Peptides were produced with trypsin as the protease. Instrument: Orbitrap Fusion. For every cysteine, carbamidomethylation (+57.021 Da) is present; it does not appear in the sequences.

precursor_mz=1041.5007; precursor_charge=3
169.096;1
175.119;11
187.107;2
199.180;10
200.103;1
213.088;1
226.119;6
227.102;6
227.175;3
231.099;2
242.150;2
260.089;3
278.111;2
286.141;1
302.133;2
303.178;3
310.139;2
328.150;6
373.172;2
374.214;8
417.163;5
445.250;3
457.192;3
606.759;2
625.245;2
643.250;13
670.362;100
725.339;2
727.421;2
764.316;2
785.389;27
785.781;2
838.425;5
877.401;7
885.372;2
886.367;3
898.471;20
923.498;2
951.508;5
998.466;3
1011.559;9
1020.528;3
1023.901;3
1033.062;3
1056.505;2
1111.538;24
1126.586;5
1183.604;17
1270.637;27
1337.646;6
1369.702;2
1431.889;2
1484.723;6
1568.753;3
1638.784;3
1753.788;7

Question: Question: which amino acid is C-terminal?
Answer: R = arginine.

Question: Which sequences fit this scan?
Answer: LLGCGLSHLCPETEADVSGDLLDPQAAQR
Match probability: 0.99

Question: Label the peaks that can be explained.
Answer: 169.096 [internal VS-18]; 175.119 [y1]; 187.107 [internal VS]; 199.180 [a2]; 200.103 [internal QA]; 213.088 [internal DP]; 226.119 [internal PQ]; 227.102 [internal PE]; 227.175 [b2]; 231.099 [internal ET]; 260.089 [internal SGD]; 286.141 [internal ADV]; 302.133 [internal TEA]; 303.178 [y2]; 310.139 [internal PET-18]; 328.150 [internal PET]; 373.172 [internal ADVS]; 374.214 [y3]; 417.163 [internal TEAD]; 445.250 [y4]; 457.192 [internal PETE]; 670.362 [y6]; 785.389 [y7]; 838.425 [b8]; 877.401 [b16(2+)]; 898.471 [y8]; 951.508 [b9]; 1011.559 [y9]; 1111.538 [b10]; 1126.586 [y10]; 1183.604 [y11]; 1270.637 [y12]; 1337.646 [b12]; 1369.702 [y13]; 1484.723 [y14]; 1753.788 [b16]

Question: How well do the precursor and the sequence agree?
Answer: Computed m/z 1041.5009, giving -0.2 ppm error.

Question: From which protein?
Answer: DNA polymerase IV (dinB, Q5LND1, Ruegeria pomeroyi), residues 366 to 394.